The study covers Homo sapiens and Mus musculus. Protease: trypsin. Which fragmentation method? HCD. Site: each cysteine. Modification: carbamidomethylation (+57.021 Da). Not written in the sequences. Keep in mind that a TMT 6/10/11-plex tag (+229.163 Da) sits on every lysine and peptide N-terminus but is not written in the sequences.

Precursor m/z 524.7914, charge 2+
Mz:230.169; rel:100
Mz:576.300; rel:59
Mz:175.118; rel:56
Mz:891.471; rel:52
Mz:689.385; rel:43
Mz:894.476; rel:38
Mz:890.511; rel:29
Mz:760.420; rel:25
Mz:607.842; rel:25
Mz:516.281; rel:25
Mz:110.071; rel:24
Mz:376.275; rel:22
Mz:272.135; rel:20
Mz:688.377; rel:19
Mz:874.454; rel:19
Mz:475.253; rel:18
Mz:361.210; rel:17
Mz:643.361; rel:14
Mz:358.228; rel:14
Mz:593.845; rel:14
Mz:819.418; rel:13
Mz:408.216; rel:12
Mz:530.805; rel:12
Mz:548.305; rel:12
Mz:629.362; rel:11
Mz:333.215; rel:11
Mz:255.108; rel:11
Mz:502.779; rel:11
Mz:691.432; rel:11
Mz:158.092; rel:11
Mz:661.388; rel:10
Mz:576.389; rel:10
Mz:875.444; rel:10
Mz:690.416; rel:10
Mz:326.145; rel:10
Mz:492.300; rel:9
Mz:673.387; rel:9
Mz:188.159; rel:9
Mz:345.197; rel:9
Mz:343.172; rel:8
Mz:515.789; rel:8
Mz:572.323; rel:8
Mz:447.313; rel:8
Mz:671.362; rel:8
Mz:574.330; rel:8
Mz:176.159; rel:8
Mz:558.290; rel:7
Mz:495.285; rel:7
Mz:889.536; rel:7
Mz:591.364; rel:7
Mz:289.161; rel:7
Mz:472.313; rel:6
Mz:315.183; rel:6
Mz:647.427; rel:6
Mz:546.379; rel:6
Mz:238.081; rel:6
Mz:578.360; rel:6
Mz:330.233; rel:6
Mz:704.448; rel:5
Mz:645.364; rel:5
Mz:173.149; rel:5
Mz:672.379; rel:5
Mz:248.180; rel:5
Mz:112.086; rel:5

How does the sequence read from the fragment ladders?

Given a precursor m/z of 524.7914 and a charge of 2+, the neutral mass equals 1047.568 Da.

The y-ion series, read from the C-terminus, with a start of 19.018 (water plus a proton):
y1 175.118: +156.100 = R
y2 289.161: +114.043 = N
y(n) 574.330: +285.169 = an open gap
y(n) 688.377: +114.047 = N
Last y -> MH+ (whole peptide): 360.20 = M with the terminal +229.16

Stepping through the b ions from the N-terminus, beginning from a proton (1.007):
b1 361.210: +360.203 = M with the terminal +229.16
b2 475.253: +114.043 = N
b3 576.300: +101.047 = T
b4 689.385: +113.085 = L/I
b5 760.420: +71.035 = A
b6 874.454: +114.034 = N
Spacing between the final b ion and MH+ minus water: 156.11 = R

The peptide assignment is MNTLANR, for which the calculated mass is 1047.570 Da. Telling L from I takes more than these masses.

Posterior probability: 0.99
Annotated peaks:
112.086	immonium R-NH3
158.092	y1-NH3
175.118	y1
230.169	intact tag
272.135	y2-NH3
289.161	y2
333.215	a1
343.172	y3-NH3
361.210	b1
475.253	b2
515.789	parent-H2O++
516.281	parent-NH3++
548.305	a3
558.290	b3-H2O
574.330	y5
576.300	b3
661.388	a4
688.377	y6
689.385	b4
760.420	b5
874.454	b6